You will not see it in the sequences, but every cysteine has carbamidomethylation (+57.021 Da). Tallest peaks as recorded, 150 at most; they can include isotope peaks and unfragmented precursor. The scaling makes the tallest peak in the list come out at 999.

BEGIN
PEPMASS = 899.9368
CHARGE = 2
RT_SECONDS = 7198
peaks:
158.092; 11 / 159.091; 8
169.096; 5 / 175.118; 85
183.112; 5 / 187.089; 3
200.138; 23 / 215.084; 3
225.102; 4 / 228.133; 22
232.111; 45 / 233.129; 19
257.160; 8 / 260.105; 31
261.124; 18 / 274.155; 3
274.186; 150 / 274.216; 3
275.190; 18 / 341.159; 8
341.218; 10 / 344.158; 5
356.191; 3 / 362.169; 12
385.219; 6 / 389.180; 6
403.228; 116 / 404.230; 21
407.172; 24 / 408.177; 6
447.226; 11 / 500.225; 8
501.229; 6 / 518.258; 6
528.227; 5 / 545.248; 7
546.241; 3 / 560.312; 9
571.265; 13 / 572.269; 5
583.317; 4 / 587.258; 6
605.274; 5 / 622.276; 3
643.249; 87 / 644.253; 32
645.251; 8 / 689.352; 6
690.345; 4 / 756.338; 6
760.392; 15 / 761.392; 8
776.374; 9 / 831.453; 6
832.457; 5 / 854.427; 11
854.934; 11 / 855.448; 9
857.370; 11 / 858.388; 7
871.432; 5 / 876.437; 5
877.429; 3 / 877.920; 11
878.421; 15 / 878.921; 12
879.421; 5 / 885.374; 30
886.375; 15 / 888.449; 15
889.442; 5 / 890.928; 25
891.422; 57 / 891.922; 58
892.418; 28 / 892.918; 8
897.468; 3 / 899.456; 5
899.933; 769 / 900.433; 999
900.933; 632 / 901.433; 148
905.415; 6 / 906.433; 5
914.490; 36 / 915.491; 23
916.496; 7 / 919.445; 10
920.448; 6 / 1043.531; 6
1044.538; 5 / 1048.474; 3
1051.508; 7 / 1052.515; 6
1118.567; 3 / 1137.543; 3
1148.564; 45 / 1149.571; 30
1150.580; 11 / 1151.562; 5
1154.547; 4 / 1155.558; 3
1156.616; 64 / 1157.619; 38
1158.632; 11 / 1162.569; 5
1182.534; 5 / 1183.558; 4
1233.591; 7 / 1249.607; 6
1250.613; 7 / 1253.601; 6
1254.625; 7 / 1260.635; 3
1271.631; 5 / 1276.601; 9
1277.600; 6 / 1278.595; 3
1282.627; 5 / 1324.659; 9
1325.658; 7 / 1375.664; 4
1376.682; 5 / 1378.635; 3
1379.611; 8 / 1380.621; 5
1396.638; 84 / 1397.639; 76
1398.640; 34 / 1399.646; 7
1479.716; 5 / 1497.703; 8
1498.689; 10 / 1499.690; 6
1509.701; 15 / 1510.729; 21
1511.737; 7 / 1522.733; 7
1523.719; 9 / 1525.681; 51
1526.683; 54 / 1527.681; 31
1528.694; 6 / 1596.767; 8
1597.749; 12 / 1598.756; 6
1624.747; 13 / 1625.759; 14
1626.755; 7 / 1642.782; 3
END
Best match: no reliable match

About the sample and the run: The enzyme used for digestion was trypsin. The measurements used Q Exactive as the mass spectrometer and HCD for fragmentation.